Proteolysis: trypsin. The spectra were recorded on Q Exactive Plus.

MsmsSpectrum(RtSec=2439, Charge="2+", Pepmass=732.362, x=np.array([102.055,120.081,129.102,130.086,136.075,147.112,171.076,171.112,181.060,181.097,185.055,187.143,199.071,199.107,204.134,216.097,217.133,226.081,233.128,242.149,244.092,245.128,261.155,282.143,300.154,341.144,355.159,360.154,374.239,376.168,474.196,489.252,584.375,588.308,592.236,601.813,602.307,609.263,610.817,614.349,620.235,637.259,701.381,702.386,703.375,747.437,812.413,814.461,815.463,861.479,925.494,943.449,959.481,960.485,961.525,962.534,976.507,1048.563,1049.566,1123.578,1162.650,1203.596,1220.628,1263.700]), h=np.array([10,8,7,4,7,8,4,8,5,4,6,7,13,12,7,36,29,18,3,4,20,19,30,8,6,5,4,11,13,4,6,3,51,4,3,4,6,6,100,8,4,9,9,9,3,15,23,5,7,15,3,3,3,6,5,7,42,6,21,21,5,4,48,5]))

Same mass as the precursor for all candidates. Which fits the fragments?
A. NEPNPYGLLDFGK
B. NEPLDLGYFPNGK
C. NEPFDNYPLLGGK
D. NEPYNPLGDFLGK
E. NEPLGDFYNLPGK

(C)

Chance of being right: 0.99
Fragment ions: 102.06 is imm E, 120.08 is imm F, 129.10 is y1-H2O, 130.09 is y1-NH3, 136.08 is imm Y, 147.11 is y1, 171.11 is internal LG, 204.13 is y2, 216.10 is a2, 217.13 is internal PF-CO, 226.08 is b2-H2O, 244.09 is b2, 245.13 is internal PF, 261.16 is y3, 341.14 is b3, 360.15 is internal PFD, 374.24 is y4, 474.20 is internal PFDN, 584.38 is y6, 601.81 is y11-H2O²⁺, 602.31 is y11-NH3²⁺, 610.82 is y11²⁺, 637.26 is internal PFDNY, 747.44 is y7, 861.48 is y8, 959.48 is y9-NH3, 976.51 is y9, 1123.58 is y10, 1203.60 is y11-NH3, 1220.63 is y11